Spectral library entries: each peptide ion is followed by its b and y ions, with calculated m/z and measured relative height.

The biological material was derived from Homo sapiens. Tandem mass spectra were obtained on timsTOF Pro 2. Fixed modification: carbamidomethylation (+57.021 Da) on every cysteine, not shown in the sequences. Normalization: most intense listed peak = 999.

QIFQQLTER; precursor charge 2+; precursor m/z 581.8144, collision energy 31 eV
* mz=242.1499 int=587 "b2"
* mz=304.1616 int=412 "y2"
* mz=389.2183 int=389 "b3"
* mz=405.2092 int=190 "y3"
* mz=517.2769 int=389 "b4"
* mz=518.2933 int=412 "y4"
* mz=646.3519 int=999 "y5"
* mz=758.4196 int=159 "b6"
* mz=774.4105 int=174 "y6"
* mz=859.4672 int=87 "b7"
* mz=921.4789 int=864 "y7"
* mz=1034.5629 int=404 "y8"

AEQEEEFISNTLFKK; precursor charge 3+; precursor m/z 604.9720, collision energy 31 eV
* mz=275.2078 int=307 "y2"
* mz=329.1456 int=278 "b3"
* mz=419.2451 int=311 "y7²⁺"
* mz=422.2762 int=194 "y3"
* mz=458.1881 int=190 "b4"
* mz=475.7871 int=187 "y8²⁺"
* mz=535.3602 int=88 "y4"
* mz=549.3213 int=161 "y9²⁺"
* mz=587.2308 int=198 "b5"
* mz=613.8426 int=391 "y10²⁺"
* mz=636.4079 int=106 "y5"
* mz=678.3639 int=344 "y11²⁺"
* mz=716.2733 int=77 "b6"
* mz=742.8852 int=589 "y12²⁺"
* mz=750.4509 int=531 "y6"
* mz=806.9145 int=999 "y13²⁺"
* mz=837.4828 int=362 "y7"
* mz=863.3417 int=194 "b7"
* mz=871.4358 int=344 "y14²⁺"
* mz=950.5670 int=146 "y8"
* mz=1063.4579 int=176 "b9"
* mz=1097.6354 int=99 "y9"
* mz=1226.6780 int=157 "y10"

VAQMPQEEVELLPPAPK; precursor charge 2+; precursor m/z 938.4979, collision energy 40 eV
* mz=244.1656 int=674 "y2"
* mz=299.1714 int=887 "b3"
* mz=430.2119 int=595 "b4"
* mz=509.3082 int=999 "y5"
* mz=527.2646 int=763 "b5"
* mz=622.3923 int=909 "y6"
* mz=655.3232 int=270 "b6"
* mz=735.4763 int=584 "y7"
* mz=784.3658 int=258 "b7"
* mz=864.5189 int=595 "y8"
* mz=913.4084 int=584 "b8"
* mz=963.5873 int=842 "y9"
* mz=1012.4768 int=573 "b9"
* mz=1092.6299 int=651 "y10"
* mz=1141.5194 int=112 "b10"
* mz=1221.6725 int=258 "y11"
* mz=1254.6035 int=359 "b11"
* mz=1367.6875 int=281 "b12"
* mz=1446.7838 int=112 "y13"
* mz=1577.8243 int=662 "y14"

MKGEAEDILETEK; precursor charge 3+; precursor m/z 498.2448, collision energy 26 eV
* mz=310.1685 int=732 "y5²⁺"
* mz=377.2031 int=322 "y3"
* mz=506.2457 int=440 "y4"
* mz=517.2439 int=543 "b5"
* mz=558.7657 int=999 "b10²⁺"
* mz=619.3297 int=472 "y5"
* mz=732.4138 int=559 "y6"
* mz=761.3134 int=716 "b7"
* mz=847.4407 int=527 "y7"
* mz=874.3975 int=503 "b8"
* mz=976.4833 int=354 "y8"
* mz=1047.5205 int=87 "y9"

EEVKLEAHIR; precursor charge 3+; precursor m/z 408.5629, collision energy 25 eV
* mz=213.1346 int=297 "y3²⁺"
* mz=259.0925 int=216 "b2"
* mz=288.2030 int=801 "y2"
* mz=369.7165 int=369 "y6²⁺"
* mz=400.2134 int=297 "b7²⁺"
* mz=425.2619 int=378 "y3"
* mz=433.7640 int=140 "y7²⁺"
* mz=483.2982 int=225 "y8²⁺"
* mz=486.2558 int=252 "b4"
* mz=496.2990 int=742 "y4"
* mz=547.8195 int=360 "y9²⁺"
* mz=599.3399 int=220 "b5"
* mz=625.3416 int=999 "y5"
* mz=728.3825 int=270 "b6"
* mz=738.4257 int=666 "y6"
* mz=866.5207 int=135 "y7"

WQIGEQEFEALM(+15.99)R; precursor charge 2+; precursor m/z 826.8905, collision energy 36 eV
* mz=315.1452 int=556 "b2"
* mz=322.1544 int=909 "y2"
* mz=428.2292 int=999 "b3"
* mz=485.2507 int=789 "b4"
* mz=506.2755 int=188 "y4"
* mz=614.2933 int=346 "b5"
* mz=635.3181 int=293 "y5"
* mz=742.3519 int=466 "b6"
* mz=782.3865 int=353 "y6"
* mz=871.3945 int=421 "b7"
* mz=911.4291 int=390 "y7"
* mz=1039.4877 int=368 "y8"
* mz=1168.5303 int=323 "y9"
* mz=1225.5518 int=406 "y10"
* mz=1331.6266 int=83 "b11"
* mz=1338.6359 int=218 "y11"

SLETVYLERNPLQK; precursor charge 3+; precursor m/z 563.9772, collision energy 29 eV
* mz=201.1234 int=283 "b2"
* mz=330.1660 int=466 "b3"
* mz=499.2931 int=317 "y8²⁺"
* mz=580.8248 int=567 "y9²⁺"
* mz=630.3589 int=567 "y10²⁺"
* mz=680.8828 int=999 "y11²⁺"
* mz=693.3454 int=384 "b6"
* mz=745.4041 int=874 "y12²⁺"
* mz=755.4523 int=207 "y6"
* mz=801.9461 int=230 "y13²⁺"
* mz=884.4948 int=135 "y7"
* mz=997.5789 int=437 "y8"
* mz=1160.6422 int=120 "y9"

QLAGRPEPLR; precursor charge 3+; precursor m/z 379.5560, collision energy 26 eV
* mz=288.2030 int=91 "y2"
* mz=306.1792 int=152 "y5²⁺"
* mz=385.2558 int=569 "y3"
* mz=412.7405 int=238 "y7²⁺"
* mz=448.2591 int=799 "y8²⁺"
* mz=504.8011 int=195 "y9²⁺"
* mz=514.2984 int=91 "y4"
* mz=611.3511 int=999 "y5"
* mz=623.3624 int=61 "b6"

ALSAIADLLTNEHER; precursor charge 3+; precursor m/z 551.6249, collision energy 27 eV
* mz=272.1605 int=248 "b3"
* mz=343.1976 int=182 "b4"
* mz=393.1805 int=185 "y6²⁺"
* mz=441.2205 int=263 "y3"
* mz=449.7225 int=236 "y7²⁺"
* mz=456.2816 int=294 "b5"
* mz=506.2645 int=279 "y8²⁺"
* mz=563.7780 int=179 "y9²⁺"
* mz=570.2631 int=200 "y4"
* mz=599.2966 int=297 "y10²⁺"
* mz=642.3457 int=194 "b7"
* mz=655.8386 int=206 "y11²⁺"
* mz=684.3060 int=188 "y5"
* mz=691.3572 int=363 "y12²⁺"
* mz=734.8732 int=999 "y13²⁺"
* mz=739.8779 int=257 "b14²⁺"
* mz=755.4298 int=170 "b8"
* mz=785.3536 int=375 "y6"
* mz=791.4152 int=197 "y14²⁺"
* mz=898.4377 int=176 "y7"
* mz=1011.5218 int=148 "y8"
* mz=1126.5487 int=212 "y9"
* mz=1197.5858 int=136 "y10"
* mz=1310.6699 int=76 "y11"